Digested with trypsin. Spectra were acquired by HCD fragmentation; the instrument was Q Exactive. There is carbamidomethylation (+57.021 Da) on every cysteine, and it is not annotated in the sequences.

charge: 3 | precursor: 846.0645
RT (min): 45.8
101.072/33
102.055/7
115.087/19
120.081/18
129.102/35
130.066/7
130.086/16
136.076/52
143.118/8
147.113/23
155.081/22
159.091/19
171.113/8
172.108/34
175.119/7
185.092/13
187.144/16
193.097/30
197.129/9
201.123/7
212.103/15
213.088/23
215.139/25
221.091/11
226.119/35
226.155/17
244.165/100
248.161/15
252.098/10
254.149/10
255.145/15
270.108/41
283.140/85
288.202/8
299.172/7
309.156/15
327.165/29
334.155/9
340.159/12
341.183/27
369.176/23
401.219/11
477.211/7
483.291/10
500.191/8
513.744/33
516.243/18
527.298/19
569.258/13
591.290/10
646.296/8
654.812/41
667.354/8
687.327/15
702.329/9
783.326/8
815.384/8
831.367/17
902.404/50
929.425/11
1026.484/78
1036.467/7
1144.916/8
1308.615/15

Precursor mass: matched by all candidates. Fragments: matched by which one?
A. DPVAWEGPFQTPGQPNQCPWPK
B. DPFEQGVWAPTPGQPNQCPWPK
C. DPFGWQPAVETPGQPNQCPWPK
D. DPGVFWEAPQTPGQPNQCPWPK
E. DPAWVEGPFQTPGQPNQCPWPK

Answer D: DPGVFWEAPQTPGQPNQCPWPK. Per candidate, the matched b and y ions number 11 for A, 11 for B, 11 for C, 17 for D and 11 for E.

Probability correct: 99%
Matched peaks: 101.072 Q immonium, 102.055 E immonium, 120.081 F immonium, 129.102 y1-H2O, 130.086 y1-NH3, 147.113 y1, 155.081 internal PG, 159.091 W immonium, 185.092 a2, 212.103 internal PN, 213.088 b2, 226.119 internal PQ, 226.155 y2-H2O, 244.165 y2, 252.098 b3-H2O, 254.149 internal PGV, 270.108 b3, 283.140 internal PGQ, 309.156 internal PQT-H2O, 327.165 internal PQT, 334.155 internal FW, 340.159 internal QPN, 341.183 a4, 369.176 b4, 401.219 internal PGVF, 500.191 internal PNQC, 513.744 y8^2+, 516.243 b5, 527.298 y4, 569.258 y9-NH3^2+, 646.296 y11-NH3^2+, 654.812 y11^2+, 687.327 y5, 702.329 b6, 783.326 internal PNQCPW, 815.384 y6, 831.367 b7, 902.404 b8, 929.425 y7, 1026.484 y8, 1308.615 y11